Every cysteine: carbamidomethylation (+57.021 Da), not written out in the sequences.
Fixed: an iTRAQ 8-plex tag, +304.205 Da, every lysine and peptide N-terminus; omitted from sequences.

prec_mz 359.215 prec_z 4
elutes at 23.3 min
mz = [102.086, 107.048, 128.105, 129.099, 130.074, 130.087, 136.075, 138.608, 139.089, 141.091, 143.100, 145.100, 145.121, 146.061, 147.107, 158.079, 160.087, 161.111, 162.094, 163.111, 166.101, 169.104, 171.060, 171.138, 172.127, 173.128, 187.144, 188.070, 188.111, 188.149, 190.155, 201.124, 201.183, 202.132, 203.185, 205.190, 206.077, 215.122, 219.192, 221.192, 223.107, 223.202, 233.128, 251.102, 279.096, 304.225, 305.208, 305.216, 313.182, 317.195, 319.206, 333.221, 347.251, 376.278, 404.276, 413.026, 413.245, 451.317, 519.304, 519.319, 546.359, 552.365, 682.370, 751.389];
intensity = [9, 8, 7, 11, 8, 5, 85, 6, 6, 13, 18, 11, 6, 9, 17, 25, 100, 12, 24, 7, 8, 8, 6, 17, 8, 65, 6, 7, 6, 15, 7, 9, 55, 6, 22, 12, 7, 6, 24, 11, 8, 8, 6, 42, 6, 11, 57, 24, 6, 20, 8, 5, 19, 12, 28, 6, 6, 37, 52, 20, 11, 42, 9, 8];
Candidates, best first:
1. VDYSITK (confidence 0.99)
PTMs: only the fixed ones | Calculated monoisotopic mass: 1432.8387 Da | Explained intensity: 23% | Cleavages seen: 5 of 6 | From protein: Transformer-2 protein homolog alpha (Tra2a, Q6PFR5) | Residues: 190-196 | Species: Mus musculus
What each peak is:
  451.32 y1
  552.37 y2
  404.28 b1
  519.30 b2
  682.37 b3
  751.39 b4-H2O
  136.08 immonium Y

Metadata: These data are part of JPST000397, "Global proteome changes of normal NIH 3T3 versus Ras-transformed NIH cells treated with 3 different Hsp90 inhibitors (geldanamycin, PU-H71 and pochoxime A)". In terms of species, the sample is from Mus musculus. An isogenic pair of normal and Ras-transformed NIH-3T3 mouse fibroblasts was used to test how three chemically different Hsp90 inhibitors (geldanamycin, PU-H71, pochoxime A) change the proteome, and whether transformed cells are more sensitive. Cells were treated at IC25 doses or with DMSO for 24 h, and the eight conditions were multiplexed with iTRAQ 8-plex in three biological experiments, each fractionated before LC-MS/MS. Conditions of this sample: material: cultured fibroblast cells; time: 24 h treatment; medium: DMEM with 10% fetal bovine serum; mixed in run: normal NIH-3T3 and Ras-transformed NIH-3T3 cells treated with vehicle (DMSO), geldanamycin, PU-H71 or pochoxime A. Cleaved with trypsin. MS/MS acquired on TripleTOF 5600.